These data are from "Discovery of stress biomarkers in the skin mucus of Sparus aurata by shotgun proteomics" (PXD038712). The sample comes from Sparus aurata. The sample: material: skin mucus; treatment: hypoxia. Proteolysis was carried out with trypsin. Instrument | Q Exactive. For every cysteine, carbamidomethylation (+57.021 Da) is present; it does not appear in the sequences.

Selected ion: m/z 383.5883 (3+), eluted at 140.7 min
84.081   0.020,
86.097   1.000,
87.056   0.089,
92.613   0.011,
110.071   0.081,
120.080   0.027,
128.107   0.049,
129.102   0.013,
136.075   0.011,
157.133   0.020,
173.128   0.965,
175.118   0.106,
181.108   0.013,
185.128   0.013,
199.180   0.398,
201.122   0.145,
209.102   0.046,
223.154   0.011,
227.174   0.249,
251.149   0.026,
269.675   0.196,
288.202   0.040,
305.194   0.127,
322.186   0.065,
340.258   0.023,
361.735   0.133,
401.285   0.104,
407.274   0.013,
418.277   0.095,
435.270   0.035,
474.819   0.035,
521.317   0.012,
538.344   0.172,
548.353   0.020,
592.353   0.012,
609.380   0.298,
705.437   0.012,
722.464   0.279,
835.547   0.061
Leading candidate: SLLLLAHLIR (99%)
Modifications: none; Calculated monoisotopic mass: 1147.7441 Da; Error: -0.9 ppm; Share of listed intensity explained: 95%; Backbone bonds with an ion: 8 of 9; Protein match: Clathrin interactor 1a (clint1a, A0A671Z374); Position in protein: 82-91
Fragment ions:
  86.097 Imm-L/I
  173.128 a2
  199.180 int LL-CO
  609.380 y5
  722.464 y6
  227.174 int LL
  269.675 y4^2+
  538.344 y4
  201.122 b2
  361.735 y6^2+
  305.194 y5^2+
  175.118 y1
  401.285 y3
  418.277 y7^2+
  110.071 Imm-H
  322.186 int LAH
  835.547 y7
  209.102 int AH
  288.202 y2
  474.819 y8^2+
  435.270 int LLAH
  251.149 int HL
  340.258 int LLL
  157.133 int LA-CO
  185.128 int LA
  181.108 int AH-CO
  705.437 y6-NH3
  592.353 y5-NH3
  521.317 y4-NH3
  223.154 int HL-CO